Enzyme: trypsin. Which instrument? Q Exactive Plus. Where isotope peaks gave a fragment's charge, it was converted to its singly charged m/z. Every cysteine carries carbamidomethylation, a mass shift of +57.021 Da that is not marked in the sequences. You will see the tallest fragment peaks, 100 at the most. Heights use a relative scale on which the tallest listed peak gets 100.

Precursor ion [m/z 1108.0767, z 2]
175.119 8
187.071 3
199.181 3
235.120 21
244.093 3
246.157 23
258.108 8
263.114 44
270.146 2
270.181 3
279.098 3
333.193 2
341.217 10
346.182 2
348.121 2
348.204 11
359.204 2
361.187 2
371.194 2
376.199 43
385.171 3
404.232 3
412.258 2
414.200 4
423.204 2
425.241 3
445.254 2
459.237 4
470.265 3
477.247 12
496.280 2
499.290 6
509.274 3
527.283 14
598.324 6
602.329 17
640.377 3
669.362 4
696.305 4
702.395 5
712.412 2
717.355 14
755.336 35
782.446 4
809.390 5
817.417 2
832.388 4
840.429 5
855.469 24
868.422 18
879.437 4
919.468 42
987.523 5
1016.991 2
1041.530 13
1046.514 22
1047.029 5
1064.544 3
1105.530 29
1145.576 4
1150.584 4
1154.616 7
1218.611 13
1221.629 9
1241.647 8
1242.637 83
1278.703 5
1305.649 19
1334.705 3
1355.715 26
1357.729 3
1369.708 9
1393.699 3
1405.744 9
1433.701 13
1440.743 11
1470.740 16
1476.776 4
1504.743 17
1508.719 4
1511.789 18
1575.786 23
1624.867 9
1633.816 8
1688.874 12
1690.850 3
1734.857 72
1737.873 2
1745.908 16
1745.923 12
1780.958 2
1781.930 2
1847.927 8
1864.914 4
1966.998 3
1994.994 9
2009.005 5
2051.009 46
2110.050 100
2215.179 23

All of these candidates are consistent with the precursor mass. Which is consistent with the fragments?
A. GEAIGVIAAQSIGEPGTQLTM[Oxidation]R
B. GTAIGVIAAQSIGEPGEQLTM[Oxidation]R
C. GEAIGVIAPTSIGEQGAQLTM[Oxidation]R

Answer: A

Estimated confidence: near certain
Interpreted peaks: 175.119 is y1 | 187.071 is b2 | 258.108 is b3 | 359.204 is y3-CH4SO | 371.194 is b4 | 423.204 is y3 | 499.290 is a6 | 509.274 is b6-H2O | 527.283 is b6 | 640.377 is b7 | 717.355 is y13++ | 782.446 is b9 | 855.469 is y8-CH4SO | 919.468 is y8 | 1041.530 is y10-CH4SO | 1105.530 is y10 | 1154.616 is y11-CH4SO | 1218.611 is y11 | 1241.647 is y12-CH4SO | 1305.649 is y12 | 1369.708 is y13-CH4SO | 1433.701 is y13 | 1440.743 is y14-CH4SO | 1504.743 is y14 | 1511.789 is y15-CH4SO | 1575.786 is y15 | 1624.867 is y16-CH4SO | 1688.874 is y16 | 1780.958 is y18-CH4SO